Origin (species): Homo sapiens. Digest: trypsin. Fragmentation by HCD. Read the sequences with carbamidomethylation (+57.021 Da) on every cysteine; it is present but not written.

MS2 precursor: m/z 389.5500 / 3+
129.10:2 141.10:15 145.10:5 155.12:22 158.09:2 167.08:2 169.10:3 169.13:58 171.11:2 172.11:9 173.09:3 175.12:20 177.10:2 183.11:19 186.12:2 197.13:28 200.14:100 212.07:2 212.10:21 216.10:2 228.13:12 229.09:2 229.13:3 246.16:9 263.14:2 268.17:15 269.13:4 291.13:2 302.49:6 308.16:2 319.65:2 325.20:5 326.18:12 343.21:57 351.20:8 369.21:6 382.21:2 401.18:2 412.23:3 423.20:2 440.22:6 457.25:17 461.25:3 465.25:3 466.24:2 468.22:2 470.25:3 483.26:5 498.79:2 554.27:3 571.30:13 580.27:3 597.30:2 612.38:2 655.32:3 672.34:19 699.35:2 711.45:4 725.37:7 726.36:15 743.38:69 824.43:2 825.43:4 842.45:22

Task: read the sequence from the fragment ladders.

Precursor record: m/z 389.5500 | charge 3+ | neutral mass 1165.628 Da.

Take water plus a proton (19.018) as the start and read the y series from the C-terminus:
y1 175.12: +156.10 = R
y2 246.16: +71.04 = A
y3 343.21: +97.05 = P
y4 457.25: +114.04 = N
y5 571.30: +114.05 = N
y6 672.34: +101.04 = T
y7 743.38: +71.04 = A
y8 842.45: +99.07 = V
Mass difference, last y ion to MH+: 324.19 = a gap (residues unknown)

The b ions, taken from the N-terminus, build up from a proton (1.007):
b2 228.13: +227.12 = a gap that may be A + R, or L/I + N, or Q + V (this step gives no order)
b 824.43: +596.30 = a gap (residues unknown)
Taking water and the last b ion from MH+ leaves 324.19 = a gap (residues unknown)

Between the cleavages of b 228.13 and y 842.45, by the precursor mass: 97.06 = P

Together the steps give {227.12}PVATNNPAR, with each open stretch written as its mass.

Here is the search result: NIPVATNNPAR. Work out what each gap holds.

NI accounts for the 227.12 gap (calc. 227.127).
Its calculated mass is 1165.620 Da, and the precursor gives 1165.628.

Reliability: fairly confident
Annotated peaks:
ion	m/z
internal-PA-CO	141.10
internal-AT-CO	145.10
y1-NH3	158.09
internal-PA	169.10
internal-PV-CO	169.13
internal-VA	171.11
y3 2+	172.11
internal-AT	173.09
y1	175.12
internal-PV	197.13
a2	200.14
internal-NP	212.10
internal-TN	216.10
b2	228.13
internal-NN	229.09
y4 2+	229.13
y2	246.16
internal-PVA	268.17
b3-NH3	308.16
y3-NH3	326.18
y3	343.21
internal-PVAT	369.21
internal-ATNN	401.18
y4-NH3	440.22
y4	457.25
y9-H2O 2+	461.25
y9 2+	470.25
internal-PVATN	483.26
y5-NH3	554.27
y5	571.30
internal-PVATNN	597.30
y6-NH3	655.32
y6	672.34
y7-H2O	725.37
y7-NH3	726.36
y7	743.38
b8	824.43
y8-NH3	825.43
y8	842.45